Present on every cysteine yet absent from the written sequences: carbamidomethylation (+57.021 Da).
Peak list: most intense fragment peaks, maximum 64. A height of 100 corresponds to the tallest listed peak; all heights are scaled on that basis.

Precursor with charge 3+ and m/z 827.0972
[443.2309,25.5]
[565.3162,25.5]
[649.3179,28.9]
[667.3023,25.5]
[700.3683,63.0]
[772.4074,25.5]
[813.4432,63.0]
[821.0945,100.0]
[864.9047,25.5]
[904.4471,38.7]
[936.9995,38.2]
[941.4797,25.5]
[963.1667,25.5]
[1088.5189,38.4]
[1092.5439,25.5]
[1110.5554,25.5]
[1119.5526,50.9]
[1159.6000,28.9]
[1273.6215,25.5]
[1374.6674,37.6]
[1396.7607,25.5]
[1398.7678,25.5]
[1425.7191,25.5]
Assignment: QLTTYLTDRIDAFQLPQEAQK, 0.90
Elemental formula: C110H175N29O36 | Precursor mass error: -2.3 ppm | Matched intensity: 56% | Cleavages seen: 7 of 20 | Source protein: Utrophin (Utrn, E9Q6R7) | Protein positions: 1359-1379 | Taxon: Mus musculus | Observed mass: 2478.270 Da | Order not fixed by the main ion series: Q1-L2, T3-Y5, L6-D8, I10-D11, A12-Q14, P16-K21
Peak assignments:
- prec-H2O+++, 821.0945
- y6+, 700.3683
- y7+, 813.4432
- y19++, 1119.5526
- y16++, 936.9995
- b12-NH3+, 1374.6674
- y10+, 1159.6000
- y13++, 772.4074
- b9+, 1092.5439
- y19-H2O++, 1110.5554

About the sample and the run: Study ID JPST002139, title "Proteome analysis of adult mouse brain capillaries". The specimen is from Mus musculus. Sample conditions: time: adult. The digesting enzyme was trypsin. Instrument for these spectra: TripleTOF 5600.